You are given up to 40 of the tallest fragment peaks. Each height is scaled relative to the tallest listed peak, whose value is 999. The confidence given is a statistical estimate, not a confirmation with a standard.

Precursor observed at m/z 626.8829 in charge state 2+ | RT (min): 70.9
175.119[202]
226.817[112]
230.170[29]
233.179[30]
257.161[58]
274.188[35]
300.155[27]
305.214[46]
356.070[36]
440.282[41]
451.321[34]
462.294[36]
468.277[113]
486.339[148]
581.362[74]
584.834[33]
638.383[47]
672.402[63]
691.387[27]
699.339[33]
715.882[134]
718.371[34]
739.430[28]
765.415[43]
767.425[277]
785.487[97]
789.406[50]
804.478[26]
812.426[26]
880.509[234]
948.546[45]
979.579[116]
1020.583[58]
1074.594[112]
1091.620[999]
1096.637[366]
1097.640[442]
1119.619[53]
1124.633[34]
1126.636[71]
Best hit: [TMTpro]-YIGELVVR
Confidence: 0.99
Modifications: a TMTpro tag on the N-terminus | Elemental formula: C52[13C]7H98N12[15N]2O15 | Monoisotopic mass: 1251.7512 Da | Explained intensity: 36% | Bond coverage: 7 of 7 | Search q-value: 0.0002 | Species: Bdellovibrio bacteriovorus | Neutral mass: 1251.751 Da | Residues whose order the peaks leave open: none
Interpreted peaks: y1 175.119 | y2-NH3 257.161 | y2 274.188 | int(IGE) 300.155 | tag ion 305.214 | a1 440.282 | b1 468.277 | y4 486.339 | b2 581.362 | b3 638.383 | y6 672.402 | a4 739.430 | b4 767.425 | y7 785.487 | b5 880.509 | b6 979.579

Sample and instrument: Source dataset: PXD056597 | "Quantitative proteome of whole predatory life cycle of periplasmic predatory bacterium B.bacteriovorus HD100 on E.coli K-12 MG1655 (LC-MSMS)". The biological source of the sample is Bdellovibrio bacteriovorus HD100. Conditions of this sample: strain: HD100 and K-12 MG1655; material: cell pellet; genotype: wild type; medium: Ca/HEPES buffer. The digesting enzyme was trypsin. The mass spectrometer used for acquisition was Orbitrap Fusion Lumos.